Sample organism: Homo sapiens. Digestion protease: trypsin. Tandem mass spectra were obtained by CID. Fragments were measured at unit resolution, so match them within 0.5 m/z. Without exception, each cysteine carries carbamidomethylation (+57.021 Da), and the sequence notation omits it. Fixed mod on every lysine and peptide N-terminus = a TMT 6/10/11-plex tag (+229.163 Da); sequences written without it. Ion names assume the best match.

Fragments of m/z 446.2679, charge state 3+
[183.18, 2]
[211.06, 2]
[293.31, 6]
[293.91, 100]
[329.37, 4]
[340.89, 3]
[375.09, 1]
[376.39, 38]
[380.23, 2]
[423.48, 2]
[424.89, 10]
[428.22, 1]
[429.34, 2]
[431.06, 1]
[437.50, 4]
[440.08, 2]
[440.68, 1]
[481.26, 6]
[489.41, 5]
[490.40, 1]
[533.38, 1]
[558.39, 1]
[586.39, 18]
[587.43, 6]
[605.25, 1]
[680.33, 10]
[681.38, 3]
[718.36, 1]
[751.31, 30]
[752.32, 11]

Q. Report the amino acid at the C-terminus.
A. K, lysine.

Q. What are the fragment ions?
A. 489.41: y2+ +IK | 586.39: y3+ +P | 293.91: y3++ | 329.37: y4++ +A | 680.33: b4+ | 340.89: b4++ | 751.31: b5+ +A | 424.89: b6++ +P | 481.26: b7++ +I | 376.39: y1+ or b5++ | 490.40: y2+ 13C | 587.43: y3+ 13C | 681.38: b4+ 13C | 752.32: b5+ 13C

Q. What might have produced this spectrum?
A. STDFAPIK
ID confidence: 0.99

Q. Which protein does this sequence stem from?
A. Microtubule-associated protein 1B (MAP1B, P46821), residues 1462 to 1469.